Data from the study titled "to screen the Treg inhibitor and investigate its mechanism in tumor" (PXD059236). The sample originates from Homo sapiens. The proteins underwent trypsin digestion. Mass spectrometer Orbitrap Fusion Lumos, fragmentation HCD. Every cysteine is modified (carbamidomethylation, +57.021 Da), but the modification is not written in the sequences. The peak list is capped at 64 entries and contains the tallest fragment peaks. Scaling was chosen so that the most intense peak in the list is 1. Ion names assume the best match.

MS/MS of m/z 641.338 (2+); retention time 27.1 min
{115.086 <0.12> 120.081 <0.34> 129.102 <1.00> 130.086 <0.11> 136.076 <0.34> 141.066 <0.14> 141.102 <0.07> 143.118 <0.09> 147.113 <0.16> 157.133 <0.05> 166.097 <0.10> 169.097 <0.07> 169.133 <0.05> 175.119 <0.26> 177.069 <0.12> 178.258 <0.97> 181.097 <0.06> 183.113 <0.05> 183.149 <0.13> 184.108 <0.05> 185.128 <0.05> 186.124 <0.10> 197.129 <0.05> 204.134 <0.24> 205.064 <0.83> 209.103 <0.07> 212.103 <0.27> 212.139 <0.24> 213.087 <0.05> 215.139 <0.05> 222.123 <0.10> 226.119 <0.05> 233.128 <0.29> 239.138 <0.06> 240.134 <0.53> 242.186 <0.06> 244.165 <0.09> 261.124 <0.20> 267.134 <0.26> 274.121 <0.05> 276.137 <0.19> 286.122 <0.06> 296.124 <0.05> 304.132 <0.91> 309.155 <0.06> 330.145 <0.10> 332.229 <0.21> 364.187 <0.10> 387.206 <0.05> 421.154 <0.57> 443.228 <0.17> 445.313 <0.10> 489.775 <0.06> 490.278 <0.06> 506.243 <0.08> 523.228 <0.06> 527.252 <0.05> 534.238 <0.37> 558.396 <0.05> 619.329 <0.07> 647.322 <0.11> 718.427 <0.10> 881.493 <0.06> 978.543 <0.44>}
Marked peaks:
147.113 y1+ +K
204.134 y2+ +G
332.229 y3+ +K
445.313 y4+ +I
558.396 y5+ +I
718.427 y6+ +C
881.493 y7+ +Y
978.543 y8+ +P
489.775 y8++
205.064 b2+ +M[Oxidation]G
304.132 b3+ +V
129.102 y1-H2O+
130.086 y1-NH3+
186.124 y2-H2O+
141.066 b2-CH4SO+
240.134 b3-CH4SO+
286.122 b3-H2O+
177.069 a2+
276.137 a3+
387.206 int CII
421.154 int PYC
534.238 int PYCI
647.322 int PYCII
136.076 imm(Y)
490.278 y8++ isotope
Top hit: M[Oxidation]GVPYCIIKGK
Assignment confidence: 0.99
Other possibilities: nothing close
Share of listed intensity explained: 58%; Backbone bonds with an ion: 9 of 10; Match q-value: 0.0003; Source protein: Large ribosomal subunit protein eL8 (RPL7A, P62424); Location: 177-187; Organism: Homo sapiens; Precursor neutral mass: 1280.661 Da; Order not shown by the fragments: M1-G2